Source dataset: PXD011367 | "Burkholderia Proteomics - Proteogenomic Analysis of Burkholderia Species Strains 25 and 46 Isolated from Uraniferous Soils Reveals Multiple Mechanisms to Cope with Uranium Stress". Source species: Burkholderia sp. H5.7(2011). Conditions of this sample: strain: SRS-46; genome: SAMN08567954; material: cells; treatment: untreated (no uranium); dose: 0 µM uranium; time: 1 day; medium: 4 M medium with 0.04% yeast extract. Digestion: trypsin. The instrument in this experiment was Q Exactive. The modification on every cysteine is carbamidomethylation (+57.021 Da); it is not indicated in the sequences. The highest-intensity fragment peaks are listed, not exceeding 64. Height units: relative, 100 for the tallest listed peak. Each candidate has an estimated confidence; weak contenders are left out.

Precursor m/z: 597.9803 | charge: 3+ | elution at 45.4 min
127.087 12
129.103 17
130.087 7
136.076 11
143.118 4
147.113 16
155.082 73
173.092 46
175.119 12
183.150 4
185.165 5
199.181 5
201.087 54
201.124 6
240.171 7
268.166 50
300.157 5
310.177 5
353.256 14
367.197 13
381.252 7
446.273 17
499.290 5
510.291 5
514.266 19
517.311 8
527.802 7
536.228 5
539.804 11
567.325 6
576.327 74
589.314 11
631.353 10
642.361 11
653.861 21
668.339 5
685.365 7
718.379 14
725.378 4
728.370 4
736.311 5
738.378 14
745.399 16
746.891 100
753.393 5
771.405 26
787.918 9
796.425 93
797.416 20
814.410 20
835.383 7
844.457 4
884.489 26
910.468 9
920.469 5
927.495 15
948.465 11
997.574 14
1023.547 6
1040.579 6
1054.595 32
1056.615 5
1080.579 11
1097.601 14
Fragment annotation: y1 +R (175.119) | y4 +GIT (446.273) | y5 +A (517.311) | y6 +N (631.353) | y7 +N (745.399) | y8 +V (844.457) | y10 +VL (1056.615) | y12 2+ +ID[+21.9819] (653.861) | y13 2+ +E (718.379) | y14 2+ +G (746.891) | y15 2+ +V (796.425) | b2 +AE (201.087) | b3 +V (300.157) | b7 (736.311) | b8 +V (835.383) | b9 +L (948.465) | y7-NH3 (728.370) | y14-NH3 2+ (738.378) | y15-NH3 2+ (787.918) | a2 (173.092) | a9 (920.469)
Top candidate: AEVGEIDVLVNNAGITR with a sodium ion in place of a proton (+21.982 Da) (unlocalised)
Match probability: 90%
Close rivals: nothing close
Observed mass: 1790.919 Da